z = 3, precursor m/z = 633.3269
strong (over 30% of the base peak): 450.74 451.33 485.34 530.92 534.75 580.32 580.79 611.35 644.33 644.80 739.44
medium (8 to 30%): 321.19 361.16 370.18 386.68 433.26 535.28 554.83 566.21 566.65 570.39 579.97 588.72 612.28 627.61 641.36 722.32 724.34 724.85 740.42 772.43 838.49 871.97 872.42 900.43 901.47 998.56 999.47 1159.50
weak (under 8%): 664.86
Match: (+304.21)-QHAMQC(+57.02)VQC(+57.02)K(+304.21)
Confidence: very strong, 99%
Cleavages seen: 9 of 9 | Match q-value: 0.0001 | Observed mass: 1896.959 Da | Residues whose order the peaks leave open: none
Ions assigned: 451.33 y1, 611.35 y2, 739.44 y3, 370.18 y3++, 838.49 y4, 998.56 y5, 664.86 y8++, 433.26 b1, 570.39 b2, 641.36 b3, 321.19 b3++, 772.43 b4, 386.68 b4++, 900.43 b5, 450.74 b5++, 530.92 b6++, 1159.50 b7, 580.32 b7++, 644.33 b8++, 724.34 b9++, 722.32 y3-NH3, 627.61 parent-H2O+++, 612.28 y2 isotope, 740.42 y3 isotope, 901.47 b5 isotope, 999.47 y5 isotope

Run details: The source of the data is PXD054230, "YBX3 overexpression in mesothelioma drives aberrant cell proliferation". The origin of the sample is Homo sapiens. Conditions of this sample: material: cultured cells; mixed conditions: mesothelioma patient-derived cell lines 7T, 8T, 13T and healthy primary control cells. Proteins were subjected to digestion with trypsin. Setup: Orbitrap Fusion Lumos, CID. Expect fragment mass errors of up to 0.5 m/z.